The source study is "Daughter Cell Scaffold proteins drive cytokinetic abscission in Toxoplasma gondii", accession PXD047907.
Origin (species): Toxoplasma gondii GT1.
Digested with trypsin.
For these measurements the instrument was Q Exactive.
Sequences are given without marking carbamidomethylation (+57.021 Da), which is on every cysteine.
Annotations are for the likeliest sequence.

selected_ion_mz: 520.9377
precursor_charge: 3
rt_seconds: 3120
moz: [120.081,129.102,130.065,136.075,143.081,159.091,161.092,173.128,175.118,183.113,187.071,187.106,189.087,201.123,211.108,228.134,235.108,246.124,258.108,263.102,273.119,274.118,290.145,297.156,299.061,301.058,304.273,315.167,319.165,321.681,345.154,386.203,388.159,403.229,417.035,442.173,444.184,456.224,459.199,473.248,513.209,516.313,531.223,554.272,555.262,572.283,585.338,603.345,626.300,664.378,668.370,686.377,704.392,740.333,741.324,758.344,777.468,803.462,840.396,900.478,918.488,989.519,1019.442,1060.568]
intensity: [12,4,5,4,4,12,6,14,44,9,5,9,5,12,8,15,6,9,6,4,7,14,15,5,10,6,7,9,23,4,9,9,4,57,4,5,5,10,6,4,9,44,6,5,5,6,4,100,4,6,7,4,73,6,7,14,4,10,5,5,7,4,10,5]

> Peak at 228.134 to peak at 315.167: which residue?
The spacing of 87.033 matches serine (S), whose residue mass is 87.032.

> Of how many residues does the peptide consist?
14 residues.

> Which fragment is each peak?
143.081 AA internal, 159.091 imm W, 161.092 TS-CO internal, 173.128 VT-CO internal, 175.118 y(1)+, 183.113 VT-H2O internal, 187.071 AD internal, 189.087 TS internal, 201.123 VT internal, 211.108 b(2)-NH3+, 228.134 b(2)+, 246.124 SW-CO internal, 258.108 AAD internal, 273.119 y(2)-NH3+, 274.118 SW internal, 290.145 y(2)+, 297.156 b(3)-H2O+, 315.167 b(3)+, 345.154 SWA internal, 386.203 y(3)-NH3+, 388.159 NSW internal, 403.229 y(3)+, 444.184 WAAD internal, 459.199 NSWA internal, 516.313 y(4)+, 554.272 b(5)-H2O+, 572.283 b(5)+, 585.338 y(5)-H2O+, 603.345 y(5)+, 686.377 y(6)-H2O+, 704.392 y(6)+, 740.333 b(7)-H2O+, 741.324 b(7)-NH3+, 758.344 b(7)+, 803.462 y(7)+, 900.478 y(8)-H2O+, 918.488 y(8)+, 989.519 y(9)+, 1060.568 y(10)+

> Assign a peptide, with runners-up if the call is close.
LNSWAADVTSLLDR
Probability: 0.99
Could also be: n/a

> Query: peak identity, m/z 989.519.
The signal at m/z 989.519 corresponds to y(9)+, namely the last 9 residues (ADVTSLLDR), charge 1+.

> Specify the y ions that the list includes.
y1, y2, y3, y4, y5, y6, y7, y8, y9 and y10.

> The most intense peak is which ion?
The ion at m/z 603.345 is y(5)+, corresponding to the last 5 residues (SLLDR), charge 1+.